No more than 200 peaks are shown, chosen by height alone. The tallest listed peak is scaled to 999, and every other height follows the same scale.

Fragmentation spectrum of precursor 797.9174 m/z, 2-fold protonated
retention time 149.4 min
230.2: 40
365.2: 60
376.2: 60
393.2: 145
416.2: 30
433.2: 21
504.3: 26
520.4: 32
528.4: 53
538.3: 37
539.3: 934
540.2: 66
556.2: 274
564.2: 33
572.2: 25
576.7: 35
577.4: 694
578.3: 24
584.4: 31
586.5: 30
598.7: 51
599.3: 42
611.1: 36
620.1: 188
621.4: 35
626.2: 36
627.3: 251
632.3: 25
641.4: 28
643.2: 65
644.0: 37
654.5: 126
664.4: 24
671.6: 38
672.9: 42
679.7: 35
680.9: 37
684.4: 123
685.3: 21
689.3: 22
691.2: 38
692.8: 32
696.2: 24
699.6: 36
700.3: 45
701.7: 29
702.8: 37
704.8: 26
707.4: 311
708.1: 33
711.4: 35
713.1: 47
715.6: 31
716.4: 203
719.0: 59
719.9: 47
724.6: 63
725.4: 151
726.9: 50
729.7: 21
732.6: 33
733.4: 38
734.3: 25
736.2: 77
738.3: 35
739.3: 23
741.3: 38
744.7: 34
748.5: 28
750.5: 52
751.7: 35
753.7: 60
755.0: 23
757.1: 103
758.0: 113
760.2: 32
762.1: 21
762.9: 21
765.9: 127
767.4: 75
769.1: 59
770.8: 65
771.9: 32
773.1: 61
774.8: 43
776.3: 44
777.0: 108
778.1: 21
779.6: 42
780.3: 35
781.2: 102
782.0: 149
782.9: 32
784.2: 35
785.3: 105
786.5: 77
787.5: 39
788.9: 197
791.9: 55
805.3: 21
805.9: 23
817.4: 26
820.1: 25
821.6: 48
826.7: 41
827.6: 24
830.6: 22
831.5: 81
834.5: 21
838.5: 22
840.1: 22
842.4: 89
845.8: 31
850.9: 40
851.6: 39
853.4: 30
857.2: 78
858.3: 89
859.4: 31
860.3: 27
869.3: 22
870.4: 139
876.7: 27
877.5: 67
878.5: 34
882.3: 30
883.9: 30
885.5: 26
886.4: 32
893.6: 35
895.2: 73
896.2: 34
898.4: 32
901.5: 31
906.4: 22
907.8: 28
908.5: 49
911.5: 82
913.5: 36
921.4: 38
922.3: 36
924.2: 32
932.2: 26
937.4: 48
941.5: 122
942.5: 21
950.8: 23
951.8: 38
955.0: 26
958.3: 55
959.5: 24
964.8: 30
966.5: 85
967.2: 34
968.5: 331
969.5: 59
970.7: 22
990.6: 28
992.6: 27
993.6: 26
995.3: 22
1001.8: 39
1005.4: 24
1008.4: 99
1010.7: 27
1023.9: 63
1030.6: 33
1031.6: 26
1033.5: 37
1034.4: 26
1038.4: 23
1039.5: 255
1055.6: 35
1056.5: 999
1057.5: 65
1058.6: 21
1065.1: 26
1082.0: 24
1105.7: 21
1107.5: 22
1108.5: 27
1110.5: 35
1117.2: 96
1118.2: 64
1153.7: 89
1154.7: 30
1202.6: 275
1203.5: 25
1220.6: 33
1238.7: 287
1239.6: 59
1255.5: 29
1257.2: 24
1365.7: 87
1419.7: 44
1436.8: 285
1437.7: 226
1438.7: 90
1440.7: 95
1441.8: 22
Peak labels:
| m/z | ion |
|---|---|
| 365.2 | a1 |
| 393.2 | b1 |
| 538.3 | b2-H2O |
| 539.3 | y2 |
| 540.2 | y2 iso1 |
| 556.2 | b2 |
| 599.3 | a3 |
| 627.3 | b3 |
| 654.5 | y3 |
| 684.4 | b4 |
| 685.3 | b4 iso1 |
| 707.4 | b8^2+ |
| 725.4 | y4 |
| 788.9 | p-H2O^2+ |
| 870.4 | b5 |
| 911.5 | y5 |
| 941.5 | b6 |
| 942.5 | b6 iso1 |
| 968.5 | y6 |
| 969.5 | y6 iso1 |
| 1039.5 | y7 |
| 1056.5 | b7 |
| 1057.5 | b7 iso1 |
| 1202.6 | y8 |
| 1203.5 | y8 iso1 |
Top candidate: [TMT6plex]-YYAGWADK[TMT6plex]Y
Match confidence: 99%
Mods: a TMT 6/10/11-plex tag on the N-terminus and a TMT 6/10/11-plex tag on K8; Elemental formula: C72[13C]8H109N13[15N]2O19; Mass error: -1.9 ppm; Organism: Rattus norvegicus; Measured neutral mass: 1593.820 Da

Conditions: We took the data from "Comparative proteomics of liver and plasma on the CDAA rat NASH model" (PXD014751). The sample originates from Rattus norvegicus. Sample details: strain: Han Wistar (RjHan:WI); time: 12 weeks on diet; diet: CDAA and CSAA animals mixed in one TMT plex. Protease used: trypsin. The instrument was Orbitrap Fusion Lumos, and the fragmentation method was CID. Low-resolution MS/MS; allow 0.5 m/z on fragment masses.